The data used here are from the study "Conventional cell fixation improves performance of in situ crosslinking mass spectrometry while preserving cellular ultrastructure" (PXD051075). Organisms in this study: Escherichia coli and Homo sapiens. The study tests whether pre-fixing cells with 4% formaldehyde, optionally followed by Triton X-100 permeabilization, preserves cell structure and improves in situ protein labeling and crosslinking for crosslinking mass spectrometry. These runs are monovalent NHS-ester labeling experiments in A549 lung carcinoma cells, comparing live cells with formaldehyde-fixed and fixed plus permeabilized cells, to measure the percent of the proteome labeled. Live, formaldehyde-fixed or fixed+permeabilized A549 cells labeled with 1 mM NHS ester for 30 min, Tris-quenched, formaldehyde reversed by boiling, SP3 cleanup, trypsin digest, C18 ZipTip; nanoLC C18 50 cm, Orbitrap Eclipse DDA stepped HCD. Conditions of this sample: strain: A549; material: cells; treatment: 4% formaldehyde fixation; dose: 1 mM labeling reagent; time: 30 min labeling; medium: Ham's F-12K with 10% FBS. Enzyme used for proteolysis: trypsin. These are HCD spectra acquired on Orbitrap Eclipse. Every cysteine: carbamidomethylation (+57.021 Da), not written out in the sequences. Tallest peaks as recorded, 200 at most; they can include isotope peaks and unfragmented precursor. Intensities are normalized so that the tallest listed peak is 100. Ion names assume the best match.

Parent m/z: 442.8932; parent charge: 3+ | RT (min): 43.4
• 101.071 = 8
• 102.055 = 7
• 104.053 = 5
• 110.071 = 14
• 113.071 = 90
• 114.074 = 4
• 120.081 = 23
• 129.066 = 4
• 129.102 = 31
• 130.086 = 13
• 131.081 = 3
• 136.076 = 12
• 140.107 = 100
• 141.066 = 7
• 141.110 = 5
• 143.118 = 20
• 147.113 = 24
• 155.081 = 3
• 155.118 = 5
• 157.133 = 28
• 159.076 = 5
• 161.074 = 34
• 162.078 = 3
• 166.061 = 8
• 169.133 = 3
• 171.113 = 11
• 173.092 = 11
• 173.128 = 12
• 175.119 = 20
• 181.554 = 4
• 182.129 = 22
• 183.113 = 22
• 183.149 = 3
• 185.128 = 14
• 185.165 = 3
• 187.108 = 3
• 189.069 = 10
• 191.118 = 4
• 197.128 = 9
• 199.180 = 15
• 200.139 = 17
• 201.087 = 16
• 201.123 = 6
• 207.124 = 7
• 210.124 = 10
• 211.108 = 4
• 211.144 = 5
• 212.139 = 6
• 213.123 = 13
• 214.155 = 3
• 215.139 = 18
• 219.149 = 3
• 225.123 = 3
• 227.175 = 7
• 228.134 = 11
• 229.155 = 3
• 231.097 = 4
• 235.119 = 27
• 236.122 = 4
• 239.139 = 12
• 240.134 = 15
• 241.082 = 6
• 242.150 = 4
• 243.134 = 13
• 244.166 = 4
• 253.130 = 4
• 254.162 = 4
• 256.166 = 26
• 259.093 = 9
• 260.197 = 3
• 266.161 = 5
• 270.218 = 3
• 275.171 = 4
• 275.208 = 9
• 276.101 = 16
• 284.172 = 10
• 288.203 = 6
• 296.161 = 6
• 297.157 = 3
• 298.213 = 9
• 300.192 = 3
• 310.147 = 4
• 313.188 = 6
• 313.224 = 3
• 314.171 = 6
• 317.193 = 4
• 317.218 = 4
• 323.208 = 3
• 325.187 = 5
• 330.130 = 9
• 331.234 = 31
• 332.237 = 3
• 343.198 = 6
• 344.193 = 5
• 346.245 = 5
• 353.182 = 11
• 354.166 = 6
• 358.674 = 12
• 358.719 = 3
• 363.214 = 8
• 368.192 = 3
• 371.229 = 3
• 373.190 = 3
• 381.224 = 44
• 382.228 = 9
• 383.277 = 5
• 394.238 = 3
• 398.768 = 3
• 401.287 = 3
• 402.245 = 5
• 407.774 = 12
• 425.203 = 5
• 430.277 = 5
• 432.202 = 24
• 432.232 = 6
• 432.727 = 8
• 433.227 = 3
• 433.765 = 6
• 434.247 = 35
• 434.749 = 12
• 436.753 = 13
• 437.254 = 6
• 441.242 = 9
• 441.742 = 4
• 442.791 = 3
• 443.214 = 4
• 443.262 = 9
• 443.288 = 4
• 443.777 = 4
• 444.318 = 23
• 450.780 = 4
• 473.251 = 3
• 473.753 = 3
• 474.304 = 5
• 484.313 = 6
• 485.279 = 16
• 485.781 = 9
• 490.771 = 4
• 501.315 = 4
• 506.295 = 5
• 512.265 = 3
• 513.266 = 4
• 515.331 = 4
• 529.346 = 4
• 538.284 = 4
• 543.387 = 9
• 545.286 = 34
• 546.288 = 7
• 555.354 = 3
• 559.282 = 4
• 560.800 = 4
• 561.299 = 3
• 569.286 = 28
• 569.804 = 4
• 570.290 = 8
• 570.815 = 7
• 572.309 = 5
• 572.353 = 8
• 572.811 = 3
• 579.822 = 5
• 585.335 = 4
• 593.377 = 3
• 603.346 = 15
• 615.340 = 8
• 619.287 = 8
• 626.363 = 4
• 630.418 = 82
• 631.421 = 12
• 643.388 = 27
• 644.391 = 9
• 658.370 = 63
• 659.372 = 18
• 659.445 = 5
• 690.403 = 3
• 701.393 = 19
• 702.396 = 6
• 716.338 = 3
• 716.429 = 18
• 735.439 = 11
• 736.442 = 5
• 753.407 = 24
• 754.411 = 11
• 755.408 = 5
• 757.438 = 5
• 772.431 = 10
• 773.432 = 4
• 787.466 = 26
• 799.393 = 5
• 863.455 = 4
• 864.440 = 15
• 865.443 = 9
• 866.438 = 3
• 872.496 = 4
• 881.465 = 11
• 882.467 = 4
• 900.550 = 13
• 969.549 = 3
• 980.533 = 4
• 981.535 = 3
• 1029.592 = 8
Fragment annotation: 101.071 -> immonium Q, 104.053 -> immonium M, 110.071 -> immonium H, 129.102 -> y1-H2O, 130.086 -> y1-NH3, 147.113 -> y1, 161.074 -> a2, 162.078 -> a2 isotope, 189.069 -> b2, 191.118 -> y3^2, 266.161 -> y2-H2O, 284.172 -> y2, 363.214 -> y3-H2O, 381.224 -> y3, 382.228 -> y3 isotope, 432.727 -> y7-NH3^2, 433.227 -> y7-NH3^2 isotope, 490.771 -> y8^2, 512.265 -> y4, 560.800 -> y10-H2O^2, 561.299 -> y10-H2O^2 isotope, 569.286 -> y5, 569.804 -> y10^2, 570.290 -> y5 isotope, 753.407 -> y6, 754.411 -> y6 isotope, 755.408 -> y6 2nd isotope, 864.440 -> y7-NH3, 865.443 -> y7-NH3 isotope, 881.465 -> y7, 882.467 -> y7 isotope, 980.533 -> y8, 981.535 -> y8 isotope
Shortlist:
#1 GMGTVQK[Propionyl]GMPHK, 75%